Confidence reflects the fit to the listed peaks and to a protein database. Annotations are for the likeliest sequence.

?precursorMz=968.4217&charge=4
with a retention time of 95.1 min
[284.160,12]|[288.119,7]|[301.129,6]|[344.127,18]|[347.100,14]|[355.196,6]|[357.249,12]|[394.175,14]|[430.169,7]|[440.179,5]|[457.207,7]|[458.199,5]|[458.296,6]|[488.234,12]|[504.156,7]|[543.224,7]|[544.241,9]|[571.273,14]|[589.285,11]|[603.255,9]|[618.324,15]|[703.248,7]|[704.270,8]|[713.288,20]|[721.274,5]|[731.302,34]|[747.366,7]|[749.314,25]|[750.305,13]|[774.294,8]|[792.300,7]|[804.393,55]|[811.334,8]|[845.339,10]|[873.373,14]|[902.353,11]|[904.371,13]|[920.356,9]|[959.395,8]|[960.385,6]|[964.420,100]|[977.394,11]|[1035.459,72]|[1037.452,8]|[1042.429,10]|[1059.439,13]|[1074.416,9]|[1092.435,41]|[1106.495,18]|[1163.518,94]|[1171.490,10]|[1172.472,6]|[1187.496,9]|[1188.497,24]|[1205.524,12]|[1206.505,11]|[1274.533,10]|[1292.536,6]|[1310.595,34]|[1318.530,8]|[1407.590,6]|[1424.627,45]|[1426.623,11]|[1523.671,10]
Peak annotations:
- 964.420: y8
- 1163.518: y11
- 1035.459: y9
- 804.393: y7
- 1424.627: y13
- 1092.435: b10
- 1310.595: y12
- 731.302: b7-H2O
- 749.314: b7
- 1106.495: y10
- 344.127: internal PMD
- 618.324: y5
- 347.100: internal C[Carbamidomethyl]GE
- 571.273: b6-H2O
- 1205.524: b11
- 488.234: b5
- 284.160: b3-H2O
- 357.249: y3
- 977.394: b9
- 589.285: b6
- 1274.533: b12-H2O
- 1523.671: y14
- 544.241: internal PMDLS
- 1187.496: b11-H2O
- 1074.416: b10-H2O
- 959.395: b9-H2O
- 430.169: internal NWE
- 457.207: internal PMDL
- 288.119: internal TAD
- 504.156: internal C[Carbamidomethyl]PMD
- 747.366: y6
- 1292.536: b12
- 458.296: y4
- 301.129: internal NW
- 355.196: b4-H2O
- 1407.590: y13-NH3
- 440.179: internal EFY
Peptide call: LSTADTC[Carbamidomethyl]PMDLSSQNWEFYTVNFGAAC[Carbamidomethyl]GEC[Carbamidomethyl]TIPK (99%)
Modifications: carbamidomethylation on C7, carbamidomethylation on C27 and carbamidomethylation on C30; Chemical formula: C166H248N42O57S4; Calculated monoisotopic mass: 3869.6681 Da; Precursor error: -2.7 ppm; Intensity explained: 74%; Bond coverage: 19 of 33; Organism: Sordaria macrospora; Measured neutral mass: 3869.658 Da

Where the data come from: Sample from Sordaria macrospora. The sample: strain: R19027 (wild type); genotype: wild type; genome: PRJNA391581; material: mycelium; time: 7 days; medium: BMM liquid medium; method: trypsin digestion, pH 8. The proteins underwent trypsin digestion.